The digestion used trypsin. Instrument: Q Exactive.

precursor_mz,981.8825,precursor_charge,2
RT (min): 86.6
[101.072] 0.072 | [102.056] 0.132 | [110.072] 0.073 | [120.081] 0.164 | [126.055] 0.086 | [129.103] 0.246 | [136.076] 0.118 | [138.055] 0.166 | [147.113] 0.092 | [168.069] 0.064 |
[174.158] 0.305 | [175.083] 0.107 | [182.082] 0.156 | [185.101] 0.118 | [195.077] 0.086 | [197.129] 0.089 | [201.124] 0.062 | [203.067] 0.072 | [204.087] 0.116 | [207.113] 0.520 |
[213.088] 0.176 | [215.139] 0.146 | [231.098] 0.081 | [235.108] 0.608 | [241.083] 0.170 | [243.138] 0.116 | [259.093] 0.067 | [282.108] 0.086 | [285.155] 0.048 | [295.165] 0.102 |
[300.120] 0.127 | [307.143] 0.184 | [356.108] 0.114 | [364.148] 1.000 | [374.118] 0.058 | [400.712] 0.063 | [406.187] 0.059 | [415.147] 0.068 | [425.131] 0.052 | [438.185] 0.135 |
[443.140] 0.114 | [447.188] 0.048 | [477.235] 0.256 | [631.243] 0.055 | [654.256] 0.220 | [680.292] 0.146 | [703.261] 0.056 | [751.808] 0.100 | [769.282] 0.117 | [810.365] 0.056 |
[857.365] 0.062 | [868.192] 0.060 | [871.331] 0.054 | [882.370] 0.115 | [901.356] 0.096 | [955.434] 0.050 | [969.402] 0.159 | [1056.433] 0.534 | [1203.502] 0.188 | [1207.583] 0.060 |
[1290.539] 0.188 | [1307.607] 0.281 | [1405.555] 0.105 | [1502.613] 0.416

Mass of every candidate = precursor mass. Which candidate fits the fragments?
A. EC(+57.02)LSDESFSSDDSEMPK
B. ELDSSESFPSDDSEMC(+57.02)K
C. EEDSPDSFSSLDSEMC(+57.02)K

C, sequence EEDSPDSFSSLDSEMC(+57.02)K. Totals of matched b and y ions: 1 for A, 6 for B and 15 for C.

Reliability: 99%
Fragment ions:
ion	m/z
y9	1056.433
y13	1502.613
y1-H2O	129.103
y5	654.256
y11	1290.539
y10	1203.502
y2	307.143
b2-H2O	241.083
imm F	120.081
y8	969.402
y3	438.185
a1	102.056
internal-DSP	300.120
y6	769.282
y7	882.370
b3-H2O	356.108
b4-H2O	443.140
y12	1405.555
y13++	751.808
y1	147.113
internal-DSP-H2O	282.108
a2	231.098
internal-DSPD	415.147
b2	259.093
b3	374.118
internal-PDSF	447.188